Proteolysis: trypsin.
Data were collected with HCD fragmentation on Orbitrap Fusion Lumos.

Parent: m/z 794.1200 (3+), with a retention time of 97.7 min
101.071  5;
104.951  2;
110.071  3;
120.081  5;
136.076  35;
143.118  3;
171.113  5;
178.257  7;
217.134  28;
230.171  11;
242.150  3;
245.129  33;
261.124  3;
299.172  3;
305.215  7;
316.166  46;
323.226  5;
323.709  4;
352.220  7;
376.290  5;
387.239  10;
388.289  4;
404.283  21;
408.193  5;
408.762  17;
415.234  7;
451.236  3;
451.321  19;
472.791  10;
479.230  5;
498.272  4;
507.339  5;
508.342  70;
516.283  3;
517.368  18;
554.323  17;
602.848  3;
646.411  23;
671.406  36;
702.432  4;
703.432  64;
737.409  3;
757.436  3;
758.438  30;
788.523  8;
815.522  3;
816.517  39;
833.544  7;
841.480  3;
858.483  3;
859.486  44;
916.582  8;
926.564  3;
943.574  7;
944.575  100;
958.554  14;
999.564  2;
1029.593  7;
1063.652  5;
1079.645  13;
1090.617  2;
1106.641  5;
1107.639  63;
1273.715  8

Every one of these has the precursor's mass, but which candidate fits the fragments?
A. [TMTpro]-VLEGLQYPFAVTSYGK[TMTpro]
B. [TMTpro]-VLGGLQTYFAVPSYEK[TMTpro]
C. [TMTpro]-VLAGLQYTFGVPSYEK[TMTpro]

Pick A, [TMTpro]-VLEGLQYPFAVTSYGK[TMTpro]. Matched fragment ions of the b and y series: 15 for A, 3 for B and 3 for C.

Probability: 0.99
Fragment annotation:
  101.07 Imm-Q
  120.08 Imm-F
  136.08 Imm-Y
  143.12 GL-CO internal
  171.11 GL internal
  217.13 PF-CO internal
  242.15 LQ internal
  245.13 PF internal
  261.12 YP internal
  299.17 GLQ internal
  305.22 whole tag
  316.17 PFA internal
  376.29 a1
  404.28 b1
  408.19 YPF internal
  415.23 PFAV internal
  451.32 y1
  479.23 YPFA internal
  508.34 y2
  516.28 PFAVT internal
  517.37 b2
  646.41 b3
  671.41 y3
  703.43 b4
  758.44 y4
  788.52 a5
  816.52 b5
  841.48 y5-H2O
  859.49 y5
  916.58 a6
  926.56 b6-H2O
  944.58 b6
  958.55 y6
  1029.59 y7
  1079.65 a7
  1090.62 b7-NH3
  1107.64 b7
  1273.72 y9